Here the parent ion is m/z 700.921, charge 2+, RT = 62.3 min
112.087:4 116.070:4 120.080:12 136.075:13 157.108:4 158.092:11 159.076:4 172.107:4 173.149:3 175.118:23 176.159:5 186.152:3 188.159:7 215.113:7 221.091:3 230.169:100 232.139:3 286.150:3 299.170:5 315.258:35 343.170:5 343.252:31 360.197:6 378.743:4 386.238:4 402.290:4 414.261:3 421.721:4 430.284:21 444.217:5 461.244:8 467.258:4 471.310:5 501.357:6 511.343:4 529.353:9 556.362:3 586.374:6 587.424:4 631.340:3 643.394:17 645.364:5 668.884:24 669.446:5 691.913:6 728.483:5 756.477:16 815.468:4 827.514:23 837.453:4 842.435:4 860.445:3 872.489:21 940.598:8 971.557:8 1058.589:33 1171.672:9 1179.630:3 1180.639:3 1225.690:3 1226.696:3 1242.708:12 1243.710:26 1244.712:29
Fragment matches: y1 +R (175.118), y2 +G (232.139), y4 +GA (360.197), y5 +T (461.244), y7 +AI (645.364), y9 +GI (815.468), y10 +G (872.489), y11 +V (971.557), y12 +S (1058.589), b1 +[TMT6plex]-I (343.252), b2 +S (430.284), b3 +V (529.353), b4 +G (586.374), b5 +G (643.394), b6 +I (756.477), b7 +A (827.514), b8 +I (940.598), y1-18 (157.108), y1-17 (158.092), y2-17 (215.113), y3-17 (286.150), y4-17 (343.170), y5-17 (444.217), b3-18 (511.343), a1 (315.258), a2 (402.290), a3 (501.357), a6 (728.483), p-18^2 (691.913), internal-TG (159.076), internal-GGIA (299.170), imm. R-17 (112.087), intact tag (230.169)
Proposed sequence: [TMT6plex]-ISVGGIAITGAGR
Estimated confidence: confident
Calculated monoisotopic mass: 1399.8350 Da | Bonds covered: 11 of 12 | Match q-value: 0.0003 | Protein: Protein mono-ADP-ribosyltransferase PARP9 (Parp9, Q8CAS9) | Protein's organism: Mus musculus | Observed mass: 1399.827 Da | Residues the ladder does not order: G10-A11

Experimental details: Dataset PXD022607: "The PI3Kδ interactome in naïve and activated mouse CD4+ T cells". Source organism: Mus musculus. Digestion: trypsin. The mass spectrometer used was Q Exactive Plus, with HCD as the fragmentation method.